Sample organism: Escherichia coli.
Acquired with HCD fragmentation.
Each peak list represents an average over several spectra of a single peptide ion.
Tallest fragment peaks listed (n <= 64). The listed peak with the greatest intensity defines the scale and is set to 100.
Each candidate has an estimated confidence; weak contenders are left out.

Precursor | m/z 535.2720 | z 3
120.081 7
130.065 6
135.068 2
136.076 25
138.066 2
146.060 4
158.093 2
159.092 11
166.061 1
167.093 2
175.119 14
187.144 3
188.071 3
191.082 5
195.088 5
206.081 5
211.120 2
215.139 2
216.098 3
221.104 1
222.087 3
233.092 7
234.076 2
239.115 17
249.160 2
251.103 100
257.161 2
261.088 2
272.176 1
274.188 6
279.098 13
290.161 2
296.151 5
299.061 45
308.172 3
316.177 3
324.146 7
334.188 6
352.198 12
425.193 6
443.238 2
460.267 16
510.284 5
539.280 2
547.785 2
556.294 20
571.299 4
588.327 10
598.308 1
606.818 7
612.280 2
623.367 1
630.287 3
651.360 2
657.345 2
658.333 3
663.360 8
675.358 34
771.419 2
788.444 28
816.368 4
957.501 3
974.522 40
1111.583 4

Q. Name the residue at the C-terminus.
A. R (arginine).

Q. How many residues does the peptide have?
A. The peptide is 12 residues long.

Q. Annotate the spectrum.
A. 175.119: y1 | 274.188: y2 | 460.267: y3 | 588.327: y4 | 675.358: y5 | 788.444: y6 | 974.522: y7 | 1111.583: y8 | 556.294: y8^2 | 606.818: y9^2 | 663.360: y10^2 | 279.098: b2 | 630.287: b5 | 816.368: b6 | 158.093: y1-NH3 | 257.161: y2-NH3 | 443.238: y3-NH3 | 571.299: y4-NH3 | 657.345: y5-H2O | 658.333: y5-NH3 | 771.419: y6-NH3 | 957.501: y7-NH3 | 547.785: y8-NH3^2 | 598.308: y9-NH3^2 | 261.088: b2-H2O | 612.280: b5-H2O | 251.103: a2 | 187.144: internal LT-CO | 211.120: internal TH-CO | 215.139: internal LT | 216.098: internal SQ | 221.104: internal TH-H2O | 239.115: internal TH | 296.151: internal HW-CO | 324.146: internal HW | 334.188: internal LTH-H2O | 352.198: internal LTH | 425.193: internal THW | 136.076: immonium Y | 159.092: immonium W

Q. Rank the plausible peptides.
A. DYLTHWLSQWVR (0.99)

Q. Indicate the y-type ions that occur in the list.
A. y1, y2, y3, y4, y5, y6, y7, y8, y9 and y10.

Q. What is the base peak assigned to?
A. Peak m/z 251.103 -> a2: the first 2 residues (DY), charge 1+, minus CO.

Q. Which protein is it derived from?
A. Periplasmic alpha-amylase (malS, P25718), residues 439 to 450.